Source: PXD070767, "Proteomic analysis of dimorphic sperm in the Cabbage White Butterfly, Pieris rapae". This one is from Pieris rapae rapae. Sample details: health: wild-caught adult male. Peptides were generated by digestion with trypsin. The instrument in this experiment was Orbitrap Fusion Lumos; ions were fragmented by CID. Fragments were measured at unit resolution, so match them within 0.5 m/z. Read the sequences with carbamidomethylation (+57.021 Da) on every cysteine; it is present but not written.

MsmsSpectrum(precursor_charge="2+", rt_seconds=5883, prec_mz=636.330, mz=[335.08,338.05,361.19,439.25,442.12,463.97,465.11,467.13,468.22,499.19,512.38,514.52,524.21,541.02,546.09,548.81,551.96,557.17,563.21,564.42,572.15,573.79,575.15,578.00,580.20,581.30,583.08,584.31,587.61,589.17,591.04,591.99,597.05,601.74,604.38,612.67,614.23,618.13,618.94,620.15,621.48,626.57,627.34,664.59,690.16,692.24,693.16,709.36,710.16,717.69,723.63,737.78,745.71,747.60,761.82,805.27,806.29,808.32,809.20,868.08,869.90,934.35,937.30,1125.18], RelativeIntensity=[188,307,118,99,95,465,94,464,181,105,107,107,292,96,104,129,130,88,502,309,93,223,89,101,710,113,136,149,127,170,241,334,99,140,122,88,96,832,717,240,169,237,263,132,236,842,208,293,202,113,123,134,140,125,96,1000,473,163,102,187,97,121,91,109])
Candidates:
#1 [Gln->pyro-Glu]-QLLEIEVEGMK | almost certain, 99%
Molecular formula: C56H94N12O19S | Share of listed intensity explained: 48% | Bonds covered: 7 of 10 | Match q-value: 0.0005 | Order taken from the database: Q1-L2, G9-K11
Peak labels:
mz,ion
335.08,y3
338.05,b3
463.97,y4
465.11,y4 iso1
467.13,b4
468.22,b4 iso1
524.21,y9 2+
563.21,y5
580.20,b5
581.30,b5 iso1
627.34,precursor-H2O 2+
692.24,y6
693.16,y6 iso1
709.36,b6
805.27,y7
806.29,y7 iso1
808.32,b7
809.20,b7 iso1
934.35,y8
937.30,b8